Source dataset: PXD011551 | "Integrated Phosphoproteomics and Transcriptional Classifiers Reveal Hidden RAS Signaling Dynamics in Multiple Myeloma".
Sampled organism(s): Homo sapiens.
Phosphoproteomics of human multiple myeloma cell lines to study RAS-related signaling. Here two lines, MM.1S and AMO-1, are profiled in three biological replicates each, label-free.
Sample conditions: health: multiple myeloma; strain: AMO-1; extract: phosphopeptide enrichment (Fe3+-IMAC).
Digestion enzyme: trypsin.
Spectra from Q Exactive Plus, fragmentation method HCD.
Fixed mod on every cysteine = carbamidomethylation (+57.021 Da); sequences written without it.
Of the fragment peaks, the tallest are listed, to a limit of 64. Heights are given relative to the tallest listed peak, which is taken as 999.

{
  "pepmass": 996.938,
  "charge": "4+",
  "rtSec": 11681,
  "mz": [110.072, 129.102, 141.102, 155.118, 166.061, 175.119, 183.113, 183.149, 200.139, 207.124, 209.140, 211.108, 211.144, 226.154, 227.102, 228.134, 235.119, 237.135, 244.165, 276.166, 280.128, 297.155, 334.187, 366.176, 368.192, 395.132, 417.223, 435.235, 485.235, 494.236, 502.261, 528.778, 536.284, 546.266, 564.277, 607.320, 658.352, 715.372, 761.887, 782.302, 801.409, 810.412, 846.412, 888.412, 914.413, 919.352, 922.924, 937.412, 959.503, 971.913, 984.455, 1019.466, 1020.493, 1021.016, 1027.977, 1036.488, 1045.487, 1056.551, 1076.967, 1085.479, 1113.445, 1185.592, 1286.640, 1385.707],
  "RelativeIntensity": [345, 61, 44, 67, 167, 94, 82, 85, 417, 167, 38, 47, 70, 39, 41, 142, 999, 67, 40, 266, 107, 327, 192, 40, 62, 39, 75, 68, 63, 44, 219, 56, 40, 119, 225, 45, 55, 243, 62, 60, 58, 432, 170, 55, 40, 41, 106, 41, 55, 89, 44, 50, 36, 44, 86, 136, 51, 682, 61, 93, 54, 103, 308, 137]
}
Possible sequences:
- NIS[Phospho]AGS[Phospho]LGSLLGHHHGQGAES[Phospho]DPHVTEPLMGGVPETR (unlikely)
- NIS[Phospho]AGS[Phospho]LGS[Phospho]LLGHHHGQGAESDPHVTEPLMGGVPETR (unlikely)
- NIS[Phospho]AGSLGS[Phospho]LLGHHHGQGAES[Phospho]DPHVTEPLMGGVPETR (unlikely)
Positional isomers that this scan does not fully resolve.
From protein: Anion exchange protein 2 (SLC4A2, P04920) | Protein's organism: Homo sapiens | Neutral mass: 3983.723 Da
Matched peaks (first sequence): {"y1": 175.119, "y2": 276.166, "y4": 502.261, "y6": 658.352, "y7": 715.372, "y8": 846.412, "y9": 959.503, "y10": 1056.551, "y10^2+": 528.778, "y11": 1185.592, "y12": 1286.640, "y13": 1385.707, "y14^2+": 761.887, "y15^2+": 810.412, "b2": 228.134, "b3": 395.132, "y4-NH3": 485.235, "y15-H2O^2+": 801.409, "b2-NH3": 211.108, "b3-H3PO4": 297.155, "b4-H3PO4": 368.192, "a2": 200.139, "PL-CO internal": 183.149, "PH-CO internal": 207.124, "HV-CO internal": 209.140, "PL internal": 211.144, "EP internal": 227.102, "PH internal": 235.119, "HV internal": 237.135, "PHV internal": 334.187, "PHVT internal": 435.235, "PHVTE internal": 564.277, "Imm-H": 110.072}